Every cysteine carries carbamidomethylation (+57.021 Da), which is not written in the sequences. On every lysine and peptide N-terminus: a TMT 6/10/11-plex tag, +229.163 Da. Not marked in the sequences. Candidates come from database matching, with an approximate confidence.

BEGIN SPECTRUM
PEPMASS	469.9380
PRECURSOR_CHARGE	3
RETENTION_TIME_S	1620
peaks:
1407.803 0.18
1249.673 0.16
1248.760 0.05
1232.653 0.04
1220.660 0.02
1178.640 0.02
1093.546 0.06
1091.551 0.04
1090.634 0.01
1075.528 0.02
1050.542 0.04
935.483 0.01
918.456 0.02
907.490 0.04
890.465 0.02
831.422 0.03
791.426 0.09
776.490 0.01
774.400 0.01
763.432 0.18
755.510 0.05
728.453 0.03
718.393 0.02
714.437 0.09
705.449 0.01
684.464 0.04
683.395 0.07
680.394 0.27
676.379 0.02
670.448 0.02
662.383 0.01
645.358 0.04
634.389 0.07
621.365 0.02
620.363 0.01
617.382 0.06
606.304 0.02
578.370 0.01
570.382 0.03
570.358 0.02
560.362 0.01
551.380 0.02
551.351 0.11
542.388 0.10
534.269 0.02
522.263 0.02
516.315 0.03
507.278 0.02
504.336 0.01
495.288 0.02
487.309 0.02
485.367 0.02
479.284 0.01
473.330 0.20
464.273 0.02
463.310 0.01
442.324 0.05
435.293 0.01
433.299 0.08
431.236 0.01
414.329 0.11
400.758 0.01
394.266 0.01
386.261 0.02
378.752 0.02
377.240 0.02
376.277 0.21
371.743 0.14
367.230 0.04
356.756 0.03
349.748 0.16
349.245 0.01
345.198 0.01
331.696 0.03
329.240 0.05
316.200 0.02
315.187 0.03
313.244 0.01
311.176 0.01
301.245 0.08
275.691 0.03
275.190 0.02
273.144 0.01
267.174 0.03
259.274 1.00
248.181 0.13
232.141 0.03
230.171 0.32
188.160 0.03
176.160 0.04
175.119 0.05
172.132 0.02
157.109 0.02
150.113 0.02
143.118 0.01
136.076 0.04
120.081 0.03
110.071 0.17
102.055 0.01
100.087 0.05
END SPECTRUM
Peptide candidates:
  FREQ(+0.98)GSPK	0.99
Molecular formula: C57[13C]8H104N14[15N]2O18
Theoretical neutral mass: 1406.7924 Da
Precursor mass error: -0.1 ppm
Protein: Ribosome hibernation promotion factor (yvyD, P28368)
Species: Bacillus subtilis
Residues the ladder does not order: none
Interpreted peaks: y1 (376.277), y2 (473.330), y3 (560.362), y4 (617.382), b1 (377.240), b2^2+ (267.174), b3 (662.383), b3^2+ (331.696), b4 (791.426), b6 (935.483), b2-NH3 (516.315), b3-NH3 (645.358), b4-NH3 (774.400), b5-NH3 (831.422), b6-NH3 (918.456), a1 (349.245), a3 (634.389), a4 (763.432), a6 (907.490), p (1407.803), immonium E (102.055), immonium F (120.081), whole tag (230.171)

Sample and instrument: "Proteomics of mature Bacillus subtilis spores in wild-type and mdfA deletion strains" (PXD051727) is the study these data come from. Sample source (organism): Bacillus subtilis PY79. Recorded for this sample: strain: PY79; material: mature spores; extract: high pH reversed-phase peptide fraction; fraction: 4. Digest: trypsin. Spectra were acquired on Orbitrap Fusion.